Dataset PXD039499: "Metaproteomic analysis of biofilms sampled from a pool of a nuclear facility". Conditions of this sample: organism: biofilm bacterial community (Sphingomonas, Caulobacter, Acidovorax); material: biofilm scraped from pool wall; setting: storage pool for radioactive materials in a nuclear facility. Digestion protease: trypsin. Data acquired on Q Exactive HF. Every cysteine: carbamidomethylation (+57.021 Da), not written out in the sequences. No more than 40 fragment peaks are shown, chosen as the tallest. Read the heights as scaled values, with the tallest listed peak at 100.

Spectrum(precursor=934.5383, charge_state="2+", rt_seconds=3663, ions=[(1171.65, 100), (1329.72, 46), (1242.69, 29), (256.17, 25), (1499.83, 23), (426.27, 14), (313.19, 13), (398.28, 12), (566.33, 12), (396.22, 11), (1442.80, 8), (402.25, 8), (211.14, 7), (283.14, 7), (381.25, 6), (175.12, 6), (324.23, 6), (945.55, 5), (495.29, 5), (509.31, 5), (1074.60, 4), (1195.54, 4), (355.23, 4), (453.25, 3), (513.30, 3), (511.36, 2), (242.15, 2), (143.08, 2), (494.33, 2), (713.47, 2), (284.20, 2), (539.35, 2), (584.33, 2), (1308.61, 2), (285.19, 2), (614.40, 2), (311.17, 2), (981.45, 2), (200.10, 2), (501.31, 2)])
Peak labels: 175.12 y1 +R | 402.25 y4 +GGL | 501.31 y5 +V | 614.40 y6 +L | 713.47 y7 +V | 945.55 y9 +MT | 1074.60 y10 +E | 1171.65 y11 +P | 1242.69 y12 +A | 1329.72 y13 +S | 1442.80 y14 +L | 1499.83 y15 +G | 143.08 b2 +AA | 256.17 b3 +L | 426.27 b5 +LG | 539.35 b6 +L | 398.28 a5 | 511.36 a6 | 284.20 internal LLG | 355.23 internal ALLG
Candidates:
* AALLGLSAPEMTVLVGGLR (prob. 0.99)
Precursor error: +1.0 ppm | Share of listed intensity explained: 75% | Backbone bonds with an ion: 14 of 18 | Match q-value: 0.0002 | Precursor neutral mass: 1867.062 Da